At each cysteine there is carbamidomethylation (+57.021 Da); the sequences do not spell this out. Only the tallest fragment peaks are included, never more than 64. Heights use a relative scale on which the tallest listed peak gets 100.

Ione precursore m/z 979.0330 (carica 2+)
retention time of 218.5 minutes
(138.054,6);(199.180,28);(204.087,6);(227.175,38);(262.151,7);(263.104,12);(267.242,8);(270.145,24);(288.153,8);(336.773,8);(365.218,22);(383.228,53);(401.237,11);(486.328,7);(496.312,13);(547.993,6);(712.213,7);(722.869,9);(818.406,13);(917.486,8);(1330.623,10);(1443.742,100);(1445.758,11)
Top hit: IISSIPTQTVVLQEGESR
Estimated probability: 90%
Theoretical neutral mass: 1956.0528 Da
Precursor error: -0.7 ppm
Bonds covered: 5 of 17
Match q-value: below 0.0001
Assignments:
a2 199.180
b2 227.175
y2 262.151
internal-ISS-H2O 270.145
internal-ISS 288.153
b4-H2O 383.228
b4 401.237
b5-H2O 496.312
y7 818.406
y13 1443.742

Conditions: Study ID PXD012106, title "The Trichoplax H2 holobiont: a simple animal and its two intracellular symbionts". Sample: Trichoplax sp. H2. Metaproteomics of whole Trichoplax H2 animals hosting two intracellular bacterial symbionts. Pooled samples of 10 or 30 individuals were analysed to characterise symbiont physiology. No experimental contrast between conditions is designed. The sample: material: whole animals. The protease here was trypsin. Instrument: Q Exactive (fragmentation by HCD).